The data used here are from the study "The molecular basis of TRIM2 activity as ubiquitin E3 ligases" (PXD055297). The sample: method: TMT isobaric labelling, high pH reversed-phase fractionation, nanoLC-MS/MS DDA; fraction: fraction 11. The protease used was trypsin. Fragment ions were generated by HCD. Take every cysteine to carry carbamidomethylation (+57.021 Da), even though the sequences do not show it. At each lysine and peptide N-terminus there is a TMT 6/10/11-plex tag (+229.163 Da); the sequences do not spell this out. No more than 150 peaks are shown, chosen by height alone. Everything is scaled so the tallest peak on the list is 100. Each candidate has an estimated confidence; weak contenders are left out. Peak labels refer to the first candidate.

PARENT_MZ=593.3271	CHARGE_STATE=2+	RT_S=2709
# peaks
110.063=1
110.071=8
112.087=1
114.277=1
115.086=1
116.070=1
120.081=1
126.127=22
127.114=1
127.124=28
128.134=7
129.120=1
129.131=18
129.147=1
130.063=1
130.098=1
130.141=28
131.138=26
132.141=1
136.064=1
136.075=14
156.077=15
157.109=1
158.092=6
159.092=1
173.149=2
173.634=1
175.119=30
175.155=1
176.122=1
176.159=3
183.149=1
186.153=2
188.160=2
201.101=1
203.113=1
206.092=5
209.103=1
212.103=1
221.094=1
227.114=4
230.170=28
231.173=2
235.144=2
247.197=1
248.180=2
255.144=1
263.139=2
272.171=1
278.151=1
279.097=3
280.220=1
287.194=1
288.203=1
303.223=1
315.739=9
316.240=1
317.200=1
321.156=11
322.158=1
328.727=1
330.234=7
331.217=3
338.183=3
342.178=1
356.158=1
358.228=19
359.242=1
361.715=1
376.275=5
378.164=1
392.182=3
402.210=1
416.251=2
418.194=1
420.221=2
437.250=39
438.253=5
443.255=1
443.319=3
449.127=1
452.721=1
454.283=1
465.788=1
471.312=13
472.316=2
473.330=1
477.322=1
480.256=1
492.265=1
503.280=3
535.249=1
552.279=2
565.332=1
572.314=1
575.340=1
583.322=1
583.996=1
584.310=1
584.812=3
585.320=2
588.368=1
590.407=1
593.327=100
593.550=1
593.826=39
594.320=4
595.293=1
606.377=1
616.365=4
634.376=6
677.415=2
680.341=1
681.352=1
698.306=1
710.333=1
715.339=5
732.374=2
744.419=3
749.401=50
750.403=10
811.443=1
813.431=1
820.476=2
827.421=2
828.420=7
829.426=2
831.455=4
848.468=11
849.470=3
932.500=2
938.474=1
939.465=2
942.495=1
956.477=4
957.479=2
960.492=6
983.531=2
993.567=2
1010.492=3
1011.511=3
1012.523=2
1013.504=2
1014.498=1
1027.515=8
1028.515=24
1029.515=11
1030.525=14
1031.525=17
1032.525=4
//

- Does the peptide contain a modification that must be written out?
  Negative.

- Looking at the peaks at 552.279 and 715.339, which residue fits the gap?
  The residue matching the gap of 163.060 is tyrosine (Y), residue mass 163.063.

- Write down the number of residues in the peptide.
  Residue count: 7.

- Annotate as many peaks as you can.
  175.119 -> y1 +R, 338.183 -> y2 +Y, 437.250 -> y3 +V, 552.279 -> y4 +D, 715.339 -> y5 +Y, 828.420 -> y6 +I, 358.228 -> b1 +Q, 471.312 -> b2 +I, 634.376 -> b3 +Y, 749.401 -> b4 +D, 848.468 -> b5 +V, 157.109 -> y1-18, 158.092 -> y1-17, 321.156 -> y2-17, 420.221 -> y3-17, 535.249 -> y4-17, 698.306 -> y5-17, 454.283 -> b2-17, 616.365 -> b3-18, 732.374 -> b4-17, 330.234 -> a1, 443.319 -> a2, 606.377 -> a3, 820.476 -> a5, 584.812 -> precursor-17^2, 593.327 -> precursor^2, 235.144 -> VY-28 internal, 263.139 -> VY internal, 279.097 -> YD internal, 378.164 -> YDV internal, 392.182 -> IYD internal, 112.087 -> R-17 immonium, 136.075 -> Y immonium, 230.170 -> cleaved tag, 126.127 -> reporter ion, 127.124 -> reporter ion, 128.134 -> reporter ion, 129.131 -> reporter ion, 130.141 -> reporter ion, 131.138 -> reporter ion, 132.141 -> reporter ion iso1, 176.122 -> y1 iso1, 231.173 -> cleaved tag iso1, 322.158 -> y2-17 iso1, 438.253 -> y3 iso1, 472.316 -> b2 iso1, 593.826 -> precursor^2 iso1, 750.403 -> b4 iso1, 829.426 -> y6 iso1, 849.470 -> b5 iso1

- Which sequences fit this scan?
  QIYDVYR
Match confidence: 99%
Runners-up: none

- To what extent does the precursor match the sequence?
  Error +0.3 ppm vs. calculated m/z 593.3269.

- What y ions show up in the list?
  y1, y2, y3, y4, y5 and y6.

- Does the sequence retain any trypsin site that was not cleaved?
  Count: 0.

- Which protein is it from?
  Eukaryotic initiation factor 4A-III (EIF4A3, P38919, Homo sapiens), residues 200 to 206; it is shared, with other genes numbering 3.